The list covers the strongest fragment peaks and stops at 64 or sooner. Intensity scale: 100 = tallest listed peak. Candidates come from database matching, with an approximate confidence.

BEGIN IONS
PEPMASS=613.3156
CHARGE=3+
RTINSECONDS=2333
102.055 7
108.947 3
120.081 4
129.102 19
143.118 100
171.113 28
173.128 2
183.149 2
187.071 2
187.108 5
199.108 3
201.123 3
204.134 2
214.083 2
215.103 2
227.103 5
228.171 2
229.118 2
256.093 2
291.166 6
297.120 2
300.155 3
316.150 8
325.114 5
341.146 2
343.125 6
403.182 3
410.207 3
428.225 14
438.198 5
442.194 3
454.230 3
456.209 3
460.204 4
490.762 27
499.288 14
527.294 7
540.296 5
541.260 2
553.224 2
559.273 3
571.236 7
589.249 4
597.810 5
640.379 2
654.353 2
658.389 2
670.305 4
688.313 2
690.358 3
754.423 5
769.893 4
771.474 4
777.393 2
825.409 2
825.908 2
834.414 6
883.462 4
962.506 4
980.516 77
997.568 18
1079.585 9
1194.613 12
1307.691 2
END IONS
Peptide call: GIEGSSLDVPENIVHSGK
Match probability: 99%
PTMs: none | Matched intensity: 78%
Identified fragments:
204.134,y2+
291.166,y3+
428.225,y4+
527.294,y5+
640.379,y6+
754.423,y7+
883.462,y8+
980.516,y9+
490.762,y9++
1079.585,y10+
540.296,y10++
1194.613,y11+
597.810,y11++
1307.691,y12+
654.353,y12++
769.893,y15++
834.414,y16++
171.113,b2+
300.155,b3+
129.102,y1-H2O+
187.108,y2-NH3+
962.506,y9-H2O+
825.409,y16-H2O++
825.908,y16-NH3++
143.118,a2+
173.128,internal-SL-CO
187.071,internal-EG
199.108,internal-PE-CO
201.123,internal-SL
215.103,internal-DV
227.103,internal-PE
229.118,internal-LD
316.150,internal-SLD
341.146,internal-PEN
403.182,internal-SSLD
454.230,internal-PENI
690.358,internal-PENIVH
102.055,immonium E

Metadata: Cleavage enzyme: trypsin. Fragment spectra were generated by HCD and measured on Orbitrap Exploris 480.